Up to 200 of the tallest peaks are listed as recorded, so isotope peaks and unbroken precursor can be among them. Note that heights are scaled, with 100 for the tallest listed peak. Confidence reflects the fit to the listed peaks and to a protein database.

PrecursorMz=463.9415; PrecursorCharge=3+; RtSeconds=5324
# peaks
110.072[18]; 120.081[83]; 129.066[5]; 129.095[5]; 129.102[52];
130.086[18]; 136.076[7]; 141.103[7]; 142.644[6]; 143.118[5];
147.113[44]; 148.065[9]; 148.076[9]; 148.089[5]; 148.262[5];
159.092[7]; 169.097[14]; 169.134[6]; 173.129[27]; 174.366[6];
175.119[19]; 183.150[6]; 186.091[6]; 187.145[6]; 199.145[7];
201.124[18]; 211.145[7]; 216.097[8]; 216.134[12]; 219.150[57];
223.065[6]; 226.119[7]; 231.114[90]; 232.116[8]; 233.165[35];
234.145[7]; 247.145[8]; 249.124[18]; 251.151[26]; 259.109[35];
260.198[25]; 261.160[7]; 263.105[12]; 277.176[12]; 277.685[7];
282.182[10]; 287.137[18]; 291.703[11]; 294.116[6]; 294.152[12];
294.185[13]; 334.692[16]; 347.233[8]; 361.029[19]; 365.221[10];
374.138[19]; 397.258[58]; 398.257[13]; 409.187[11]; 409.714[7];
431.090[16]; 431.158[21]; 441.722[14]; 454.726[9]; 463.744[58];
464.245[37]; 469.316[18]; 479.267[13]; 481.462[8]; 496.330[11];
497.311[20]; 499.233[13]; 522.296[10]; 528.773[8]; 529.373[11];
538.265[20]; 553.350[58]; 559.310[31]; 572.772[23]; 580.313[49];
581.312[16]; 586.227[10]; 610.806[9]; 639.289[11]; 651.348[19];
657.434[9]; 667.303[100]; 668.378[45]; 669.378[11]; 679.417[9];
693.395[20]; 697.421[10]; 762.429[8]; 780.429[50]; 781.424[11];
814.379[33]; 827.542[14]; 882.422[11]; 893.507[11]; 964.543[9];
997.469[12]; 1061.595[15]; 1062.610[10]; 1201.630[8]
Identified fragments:
- 147.113: y(1)
- 294.185: y(2)
- 365.221: y(3)
- 479.267: y(4)
- 580.313: y(5)
- 693.395: y(6)
- 780.429: y(7)
- 893.507: y(8)
- 964.543: y(9)
- 1061.595: y(10)
- 201.124: b(2)
- 497.311: b(5)
- 697.421: b(7)
- 129.102: y(1)-H2O
- 130.086: y(1)-NH3
- 762.429: y(7)-H2O
- 522.296: y(10)-H2O++
- 679.417: b(7)-H2O
- 173.129: a(2)
- 469.316: a(5)
- 282.182: internal-PAI
- 287.137: internal-TNA
- 120.081: Imm-F
- 581.312: y(5) 13C
Best candidate: LSKPAISLTNAFK
Chance of being right: 0.99
Elemental formula: C64H108N16O18
Source protein: TOG domain-containing protein (gcn-1, B3CJ34)
Residues: 418-430
Protein's organism: Caenorhabditis elegans
Precursor neutral mass: 1388.803 Da

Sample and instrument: Organism of origin: Caenorhabditis elegans. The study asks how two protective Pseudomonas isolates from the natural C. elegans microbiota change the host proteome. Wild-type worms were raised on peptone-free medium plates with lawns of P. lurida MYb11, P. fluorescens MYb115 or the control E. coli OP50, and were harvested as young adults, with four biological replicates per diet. About 1,500 worms per replicate were lysed with SDS/guanidinium buffer, sonicated with glass beads, reduced, alkylated and digested by SP3. Label-free DDA HCD nanoLC-MS/MS used a 2 h gradient on a 50 cm C18 column with an Orbitrap Fusion Lumos. Conditions of this sample: material: whole body; genotype: wild type; treatment: Escherichia coli OP50 (control); time: 12 h post L4 (young adult); medium: peptone-free medium plates. enzyme=trypsin. Data were collected with HCD fragmentation on Orbitrap Fusion Lumos.